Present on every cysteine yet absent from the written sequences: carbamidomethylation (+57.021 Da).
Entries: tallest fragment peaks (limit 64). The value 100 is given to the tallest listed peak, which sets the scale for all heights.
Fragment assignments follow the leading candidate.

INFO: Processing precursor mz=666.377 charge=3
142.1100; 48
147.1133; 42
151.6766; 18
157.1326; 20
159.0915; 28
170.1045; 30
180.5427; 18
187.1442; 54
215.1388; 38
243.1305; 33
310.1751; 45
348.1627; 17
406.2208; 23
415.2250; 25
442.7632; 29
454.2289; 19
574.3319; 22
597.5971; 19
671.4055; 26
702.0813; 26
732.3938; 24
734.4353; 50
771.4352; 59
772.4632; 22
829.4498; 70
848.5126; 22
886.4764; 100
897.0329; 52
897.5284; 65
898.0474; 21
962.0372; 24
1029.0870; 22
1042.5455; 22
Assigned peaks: 574.3319: y6, 732.3938: y8 +GT, 829.4498: y9 +P, 415.2250: y9++, 886.4764: y10 +G, 1042.5455: y12 +GV, 771.4352: b7, 442.7632: b8++ +I, 406.2208: y9-H2O++
Likeliest peptide: (ac)-ATKPFAIIAGVGPGTGASIAR (0.90)
Monoisotopic mass: 1996.1106 Da | Matched intensity: 33% | Bond coverage: 7 of 20 | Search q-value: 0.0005 | Protein match: Oxidoreductase (ASPBRDRAFT_202264, A0A1L9UZY0) | Taxon: Aspergillus brasiliensis | Residues the ladder does not order: A1-I7, G10-V11, G14-T15, G16-R21

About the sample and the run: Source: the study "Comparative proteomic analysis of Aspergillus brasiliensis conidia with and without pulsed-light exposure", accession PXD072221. The sample comes from Aspergillus brasiliensis CBS 101740. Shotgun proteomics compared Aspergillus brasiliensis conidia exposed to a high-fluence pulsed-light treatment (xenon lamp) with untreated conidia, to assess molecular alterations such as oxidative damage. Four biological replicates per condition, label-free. Experimental condition: strain: CBS 101740; material: conidia; treatment: pulsed light; dose: 1.24 J/cm2. Protein digestion was performed with trypsin. These spectra were measured on Q Exactive HF.